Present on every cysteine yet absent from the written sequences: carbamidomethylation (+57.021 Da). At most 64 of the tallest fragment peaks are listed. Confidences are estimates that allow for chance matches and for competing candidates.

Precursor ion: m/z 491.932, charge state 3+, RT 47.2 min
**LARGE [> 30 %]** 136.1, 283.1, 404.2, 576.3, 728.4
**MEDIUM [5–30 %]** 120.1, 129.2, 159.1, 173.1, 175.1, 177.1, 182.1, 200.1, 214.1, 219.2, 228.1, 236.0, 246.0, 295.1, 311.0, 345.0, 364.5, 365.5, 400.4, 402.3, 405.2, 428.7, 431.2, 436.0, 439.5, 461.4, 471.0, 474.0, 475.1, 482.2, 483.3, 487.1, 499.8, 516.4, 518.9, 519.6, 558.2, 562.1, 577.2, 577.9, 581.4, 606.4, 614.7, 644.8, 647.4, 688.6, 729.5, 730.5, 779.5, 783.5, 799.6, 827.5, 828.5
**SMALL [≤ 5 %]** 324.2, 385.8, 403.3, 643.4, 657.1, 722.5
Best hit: FVRLPDVAGDGTAR, 99%
PTMs: none
Calculated mass: 1472.7736 Da
Backbone bonds with an ion: 7 of 13
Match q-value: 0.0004
From protein: Polyphosphate kinase (ppk, A0A1S1P539)
Observed mass: 1472.774 Da
Assigned peaks:
ion	m/z
imm. F	120.1
y1	175.1
a2	219.2
y7²⁺	324.2
y4	404.2
y4+i	405.2
y9²⁺	431.2
b4	516.4
y6	576.3
y6+i	577.2
y12²⁺ or b12²⁺	614.7
y7	647.4
b6	728.4
b6+i	729.5
b7	827.5
b7+i	828.5

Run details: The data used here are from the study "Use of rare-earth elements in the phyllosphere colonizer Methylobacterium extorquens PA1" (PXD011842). The sample was obtained from Methylorubrum extorquens PA1. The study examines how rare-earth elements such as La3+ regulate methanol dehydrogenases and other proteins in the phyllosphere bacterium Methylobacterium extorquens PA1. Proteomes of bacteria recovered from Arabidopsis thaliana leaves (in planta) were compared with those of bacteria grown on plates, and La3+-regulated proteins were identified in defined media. Recorded for this sample: strain: PA1; material: bacterial cells; setting: in planta (Arabidopsis thaliana phyllosphere). Digest: trypsin. MS instrument: Orbitrap Fusion | fragmentation: HCD. Low-resolution MS/MS; allow 0.5 m/z on fragment masses.